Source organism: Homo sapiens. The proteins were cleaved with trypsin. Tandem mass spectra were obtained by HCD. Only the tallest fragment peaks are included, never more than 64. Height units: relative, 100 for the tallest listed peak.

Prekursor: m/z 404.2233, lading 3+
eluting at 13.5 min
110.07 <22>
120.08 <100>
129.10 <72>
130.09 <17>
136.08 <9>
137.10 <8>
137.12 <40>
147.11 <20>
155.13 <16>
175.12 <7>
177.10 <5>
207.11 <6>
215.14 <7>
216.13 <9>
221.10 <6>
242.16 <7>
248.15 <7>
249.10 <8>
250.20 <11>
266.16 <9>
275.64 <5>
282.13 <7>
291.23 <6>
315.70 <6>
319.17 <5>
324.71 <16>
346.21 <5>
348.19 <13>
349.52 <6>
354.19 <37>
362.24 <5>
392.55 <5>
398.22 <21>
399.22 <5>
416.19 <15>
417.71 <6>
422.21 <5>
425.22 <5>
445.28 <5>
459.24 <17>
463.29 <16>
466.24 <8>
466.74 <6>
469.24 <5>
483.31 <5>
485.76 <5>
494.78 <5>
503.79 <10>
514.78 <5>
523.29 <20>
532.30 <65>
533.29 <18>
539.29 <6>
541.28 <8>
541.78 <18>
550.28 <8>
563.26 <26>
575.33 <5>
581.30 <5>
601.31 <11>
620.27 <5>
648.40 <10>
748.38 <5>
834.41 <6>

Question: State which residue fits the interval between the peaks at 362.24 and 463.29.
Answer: Subtraction gives 101.05, which matches the residue mass of threonine (T) (101.05).

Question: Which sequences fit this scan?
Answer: FGSRN[+0.9840]GKTSKK
Est. probability: 99%

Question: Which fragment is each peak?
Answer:
ion	m/z
immonium F	120.08
y(1)-H2O	129.10
y(10)++	532.30
b(5)	563.26
parent-H2O+++	398.22
y(1)	147.11
y(10)-H2O++	523.29
y(1)-NH3	130.09
y(6)++	324.71
y(4)	463.29
int GSRN[+0.9840]	416.19
y(9)++	503.79
y(6)	648.40
int SK	216.13
b(5)++	282.13
y(6)-H2O++	315.70
y(3)	362.24
y(4)-H2O	445.28
y(9)-H2O++	494.78
a(2)	177.10
b(8)++	425.22
b(6)	620.27
b(7)	748.38

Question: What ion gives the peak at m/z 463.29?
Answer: m/z 463.29 is assigned as y(4), that is, the last 4 residues (TSKK), charge 1+.

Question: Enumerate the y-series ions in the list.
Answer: y1, y3, y4, y6, y9 and y10.